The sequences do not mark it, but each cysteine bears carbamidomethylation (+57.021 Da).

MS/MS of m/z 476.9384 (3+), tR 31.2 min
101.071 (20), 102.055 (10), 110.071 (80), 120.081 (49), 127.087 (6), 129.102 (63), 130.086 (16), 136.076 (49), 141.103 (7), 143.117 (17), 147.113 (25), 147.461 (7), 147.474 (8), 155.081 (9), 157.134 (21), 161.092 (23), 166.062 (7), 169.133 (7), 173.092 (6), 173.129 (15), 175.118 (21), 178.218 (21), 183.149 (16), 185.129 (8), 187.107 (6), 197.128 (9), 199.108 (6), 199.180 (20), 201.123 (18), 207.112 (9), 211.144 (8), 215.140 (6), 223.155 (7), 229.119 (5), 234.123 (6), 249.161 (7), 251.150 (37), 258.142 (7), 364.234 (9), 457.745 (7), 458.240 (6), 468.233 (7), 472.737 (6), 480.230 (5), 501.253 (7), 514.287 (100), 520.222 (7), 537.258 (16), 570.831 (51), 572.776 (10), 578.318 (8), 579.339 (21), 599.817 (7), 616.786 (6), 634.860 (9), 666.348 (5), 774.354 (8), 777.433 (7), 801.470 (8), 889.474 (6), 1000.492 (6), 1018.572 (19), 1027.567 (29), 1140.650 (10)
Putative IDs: {"IHLRPPSPEIQAA": "secure, 99%"}
Formula: C64H105N19O18 | Intensity explained: 38% | Bond coverage: 6 of 12
Fragment annotation:
101.071,Q immonium
102.055,E immonium
110.071,H immonium
161.092,y2
223.155,a2
251.150,b2
364.234,b3
514.287,b9^2
570.831,b10^2
634.860,b11^2
801.470,b7
1027.567,b9
1140.650,b10

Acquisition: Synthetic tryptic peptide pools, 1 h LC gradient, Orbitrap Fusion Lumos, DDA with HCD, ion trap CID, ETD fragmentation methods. Sample conditions: run type: standard; material: synthetic tryptic peptide pool. Frag. method: HCD. Source: synthetic peptides.